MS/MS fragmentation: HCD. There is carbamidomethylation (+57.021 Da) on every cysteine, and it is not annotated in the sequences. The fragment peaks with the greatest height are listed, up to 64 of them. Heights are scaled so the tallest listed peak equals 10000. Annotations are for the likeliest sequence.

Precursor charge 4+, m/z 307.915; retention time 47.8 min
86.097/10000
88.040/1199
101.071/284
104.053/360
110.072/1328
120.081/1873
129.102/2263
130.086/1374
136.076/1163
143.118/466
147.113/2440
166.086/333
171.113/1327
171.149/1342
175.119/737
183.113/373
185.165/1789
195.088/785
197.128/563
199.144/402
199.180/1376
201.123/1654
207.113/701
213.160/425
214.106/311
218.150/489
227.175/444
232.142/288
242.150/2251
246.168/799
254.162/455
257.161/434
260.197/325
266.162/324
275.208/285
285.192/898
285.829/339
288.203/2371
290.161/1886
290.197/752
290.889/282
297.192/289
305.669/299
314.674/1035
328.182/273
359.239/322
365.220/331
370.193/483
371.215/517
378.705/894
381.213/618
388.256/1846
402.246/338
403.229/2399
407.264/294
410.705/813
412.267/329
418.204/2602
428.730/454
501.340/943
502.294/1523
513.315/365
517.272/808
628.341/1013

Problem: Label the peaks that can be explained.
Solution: 147.113 is y1 +K, 275.208 is y2 +K, 412.267 is y3 +H, 513.315 is y4 +T, 257.161 is y4++, 628.341 is y5 +D, 314.674 is y5++, 371.215 is y6++ +I, 428.730 is y7++ +D, 171.113 is b2 +LG, 242.150 is b3 +A, 129.102 is y1-H2O, 130.086 is y1-NH3, 305.669 is y5-H2O++, 143.118 is a2, 86.097 is imm(L/I), 88.040 is imm(D), 104.053 is imm(M), 110.072 is imm(H)

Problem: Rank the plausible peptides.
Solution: LGAMDIDTHKK
Probability: 0.99
Other possibilities: none close